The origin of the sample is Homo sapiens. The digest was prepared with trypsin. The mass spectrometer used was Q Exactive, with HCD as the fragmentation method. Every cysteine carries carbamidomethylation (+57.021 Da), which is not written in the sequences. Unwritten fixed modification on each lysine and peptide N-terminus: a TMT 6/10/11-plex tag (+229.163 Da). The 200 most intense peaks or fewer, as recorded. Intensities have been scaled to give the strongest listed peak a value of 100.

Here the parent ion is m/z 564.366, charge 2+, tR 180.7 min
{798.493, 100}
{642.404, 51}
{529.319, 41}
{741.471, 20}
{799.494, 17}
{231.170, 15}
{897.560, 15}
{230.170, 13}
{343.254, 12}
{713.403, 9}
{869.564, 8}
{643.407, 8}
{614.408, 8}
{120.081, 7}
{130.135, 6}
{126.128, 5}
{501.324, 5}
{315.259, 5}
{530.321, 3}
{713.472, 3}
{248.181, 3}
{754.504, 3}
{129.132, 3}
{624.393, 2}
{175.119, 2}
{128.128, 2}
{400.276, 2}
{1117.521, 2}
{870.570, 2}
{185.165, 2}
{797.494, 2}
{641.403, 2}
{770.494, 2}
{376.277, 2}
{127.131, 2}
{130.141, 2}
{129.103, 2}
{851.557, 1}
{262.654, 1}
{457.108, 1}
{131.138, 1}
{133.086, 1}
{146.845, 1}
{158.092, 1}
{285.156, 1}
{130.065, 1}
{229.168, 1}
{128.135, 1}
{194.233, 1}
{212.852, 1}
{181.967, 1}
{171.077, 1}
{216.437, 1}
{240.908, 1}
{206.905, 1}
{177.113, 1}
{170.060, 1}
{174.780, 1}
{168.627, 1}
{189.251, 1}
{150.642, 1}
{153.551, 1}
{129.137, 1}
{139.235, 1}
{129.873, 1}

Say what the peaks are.
231.170	y(2)
343.254	b(1)
400.276	b(2)
529.319	b(3)
642.404	b(4)
741.471	b(5)
798.493	b(6)
897.560	b(7)
624.393	b(4)-H2O
315.259	a(1)
501.324	a(3)
614.408	a(4)
713.472	a(5)
770.494	a(6)
869.564	a(7)
230.170	tag ion
126.128	reporter
127.131	reporter
128.128	reporter
128.135	reporter
129.132	reporter
129.137	reporter
130.135	reporter
130.141	reporter
131.138	reporter
530.321	b(3) isotope
643.407	b(4) isotope
799.494	b(6) isotope
870.570	a(7) isotope

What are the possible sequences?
{"IGELVGVLV": "99%"}

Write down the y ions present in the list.
y2.